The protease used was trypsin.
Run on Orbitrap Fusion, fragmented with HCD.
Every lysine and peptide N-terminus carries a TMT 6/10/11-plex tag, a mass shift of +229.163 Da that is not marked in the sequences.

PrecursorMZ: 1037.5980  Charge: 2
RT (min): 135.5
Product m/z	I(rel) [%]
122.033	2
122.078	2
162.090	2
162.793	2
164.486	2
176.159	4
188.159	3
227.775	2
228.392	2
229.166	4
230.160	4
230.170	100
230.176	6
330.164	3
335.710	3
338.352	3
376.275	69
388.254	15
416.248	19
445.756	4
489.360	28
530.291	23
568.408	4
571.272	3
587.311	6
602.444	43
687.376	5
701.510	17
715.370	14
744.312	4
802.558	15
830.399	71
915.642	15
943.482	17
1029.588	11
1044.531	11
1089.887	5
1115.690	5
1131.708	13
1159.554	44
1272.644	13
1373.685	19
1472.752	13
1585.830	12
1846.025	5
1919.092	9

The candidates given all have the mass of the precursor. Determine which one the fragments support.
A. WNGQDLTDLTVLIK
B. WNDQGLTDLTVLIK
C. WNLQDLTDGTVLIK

Choice A (WNGQDLTDLTVLIK).

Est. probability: 0.99
Matched peaks:
y1: 376.275
y2: 489.360
y3: 602.444
y4: 701.510
y5: 802.558
y6: 915.642
y8: 1131.708
b1: 416.248
b2: 530.291
b3: 587.311
b4: 715.370
b5: 830.399
b6: 943.482
b7: 1044.531
b8: 1159.554
b9: 1272.644
b10: 1373.685
b11: 1472.752
b12: 1585.830
a1: 388.254
a4: 687.376
int. DLT: 330.164
tag ion: 230.170